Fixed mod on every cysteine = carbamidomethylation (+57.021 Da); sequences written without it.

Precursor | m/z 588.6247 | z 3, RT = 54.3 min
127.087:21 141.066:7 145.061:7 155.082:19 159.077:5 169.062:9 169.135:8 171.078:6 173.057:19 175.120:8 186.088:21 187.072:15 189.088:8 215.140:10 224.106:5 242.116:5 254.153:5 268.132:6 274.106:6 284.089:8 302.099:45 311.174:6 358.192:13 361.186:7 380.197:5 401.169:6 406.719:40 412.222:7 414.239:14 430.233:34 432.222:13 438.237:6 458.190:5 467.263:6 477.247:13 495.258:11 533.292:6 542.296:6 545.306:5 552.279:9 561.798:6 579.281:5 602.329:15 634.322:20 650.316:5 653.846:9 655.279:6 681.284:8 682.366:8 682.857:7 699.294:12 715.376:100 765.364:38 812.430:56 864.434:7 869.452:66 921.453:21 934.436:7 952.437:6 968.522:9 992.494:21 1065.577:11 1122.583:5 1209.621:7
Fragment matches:
175.12	y1
361.19	y3
432.22	y4
545.31	y5
602.33	y6
715.38	y7
358.19	y7²⁺
812.43	y8
406.72	y8²⁺
869.45	y9
968.52	y10
1065.58	y11
533.29	y11²⁺
561.80	y12²⁺
1209.62	y13
653.85	y14²⁺
173.06	b2
302.10	b3
401.17	b4
458.19	b5
699.29	b8
952.44	b11
284.09	b3-H2O
681.28	b8-H2O
934.44	b11-H2O
145.06	a2
274.11	a3
127.09	internal GP-CO
155.08	internal GP
159.08	internal GE-CO
169.06	internal GE-H2O
171.08	internal P(ox)G
187.07	internal GE
224.11	internal GPS-H2O
242.12	internal GPS
254.15	internal VGP
268.13	internal GPP(ox)
311.17	internal GPVG
412.22	internal P(ox)GLAG
438.24	internal PSGPV
495.26	internal PSGPVG
Rank 1: DGEVGPSGPVGPP(ox)GLAGER (probable)
Molecular formula: C74H118N22O28
Intensity explained: 69%
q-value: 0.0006
Protein's organism: Mus musculus
Neutral mass: 1762.852 Da
Residues the ladder does not order: D1-G2, G17-E18

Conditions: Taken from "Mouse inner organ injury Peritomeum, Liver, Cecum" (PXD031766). Organism of origin: Mus musculus. The study asks how internal organs heal injuries, tracing preexisting extracellular matrix labeled with NHS-biotin (EZ-LINK) on the mesothelial surface of peritoneum, liver and cecum. Twenty-four hours after injury at a site distant from the label, labeled matrix from the original patch and from the wound was pulled down and analysed by proteomics to compare organ-specific matrix composition. Sample details: strain: C57BL/6J; genotype: wild type; material: peritoneum; site: original labeled patch; treatment: surface matrix labeling with NHS-biotin and distant injury; time: 24 hours post injury; extract: streptavidin pulldown of biotin-labeled matrix. Proteolytic enzyme: trypsin. Fragmentation was carried out by HCD, with Q Exactive HF as the instrument.